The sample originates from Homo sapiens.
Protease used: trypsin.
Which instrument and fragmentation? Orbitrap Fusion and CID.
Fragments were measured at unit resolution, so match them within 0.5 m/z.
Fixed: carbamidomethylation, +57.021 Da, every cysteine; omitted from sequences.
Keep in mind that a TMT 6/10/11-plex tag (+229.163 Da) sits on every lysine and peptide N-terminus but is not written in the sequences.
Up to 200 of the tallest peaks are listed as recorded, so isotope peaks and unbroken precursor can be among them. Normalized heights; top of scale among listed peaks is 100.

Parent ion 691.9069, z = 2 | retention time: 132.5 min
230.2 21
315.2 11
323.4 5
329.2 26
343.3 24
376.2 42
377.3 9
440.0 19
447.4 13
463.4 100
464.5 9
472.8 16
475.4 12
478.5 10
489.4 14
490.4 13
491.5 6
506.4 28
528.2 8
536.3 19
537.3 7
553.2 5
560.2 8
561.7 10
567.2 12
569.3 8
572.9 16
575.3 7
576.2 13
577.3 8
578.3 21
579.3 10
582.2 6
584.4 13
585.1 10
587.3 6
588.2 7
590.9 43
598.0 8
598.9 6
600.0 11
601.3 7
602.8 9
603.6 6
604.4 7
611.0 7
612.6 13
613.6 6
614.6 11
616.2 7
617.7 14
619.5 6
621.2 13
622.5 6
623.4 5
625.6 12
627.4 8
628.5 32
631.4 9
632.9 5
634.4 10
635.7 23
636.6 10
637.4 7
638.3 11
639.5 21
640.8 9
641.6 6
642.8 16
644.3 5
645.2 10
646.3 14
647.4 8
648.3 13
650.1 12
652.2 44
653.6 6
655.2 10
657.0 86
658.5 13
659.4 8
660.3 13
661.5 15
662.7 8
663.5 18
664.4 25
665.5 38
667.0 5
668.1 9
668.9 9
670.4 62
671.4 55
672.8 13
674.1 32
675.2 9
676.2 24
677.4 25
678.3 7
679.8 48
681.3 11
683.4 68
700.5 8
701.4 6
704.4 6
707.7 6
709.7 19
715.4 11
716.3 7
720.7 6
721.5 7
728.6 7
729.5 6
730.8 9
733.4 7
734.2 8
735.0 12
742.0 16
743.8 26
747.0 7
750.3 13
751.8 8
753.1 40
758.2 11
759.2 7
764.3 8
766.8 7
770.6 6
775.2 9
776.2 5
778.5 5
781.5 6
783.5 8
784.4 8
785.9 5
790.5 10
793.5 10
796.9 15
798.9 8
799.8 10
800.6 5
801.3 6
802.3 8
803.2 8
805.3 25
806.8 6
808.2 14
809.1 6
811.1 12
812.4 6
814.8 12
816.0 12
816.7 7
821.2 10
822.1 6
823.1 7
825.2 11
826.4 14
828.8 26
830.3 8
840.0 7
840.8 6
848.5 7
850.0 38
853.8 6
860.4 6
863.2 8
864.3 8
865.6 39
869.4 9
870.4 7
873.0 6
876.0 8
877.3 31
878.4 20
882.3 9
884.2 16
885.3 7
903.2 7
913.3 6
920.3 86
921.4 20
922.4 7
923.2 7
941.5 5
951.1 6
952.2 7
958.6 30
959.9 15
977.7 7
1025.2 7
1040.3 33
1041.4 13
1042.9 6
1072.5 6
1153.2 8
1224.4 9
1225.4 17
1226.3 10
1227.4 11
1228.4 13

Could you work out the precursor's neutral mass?
The value is 1381.799 Da, the product of (m/z − 1.00728) and 2.

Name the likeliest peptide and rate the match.
LYWLDSK
How sure: strong, 90%

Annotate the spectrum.
y1 376.2
y1 iso1 377.3
y3 578.3
y3 iso1 579.3
b4 805.3
y5 877.3
y5 iso1 878.4
b5 920.3
b5 iso1 921.4
y6 1040.3
y6 iso1 1041.4

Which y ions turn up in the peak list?
y1, y3, y5 and y6.

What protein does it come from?
Very low-density lipoprotein receptor (VLDLR, P98155), residues 614 to 620.

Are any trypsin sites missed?
Missed sites: 0.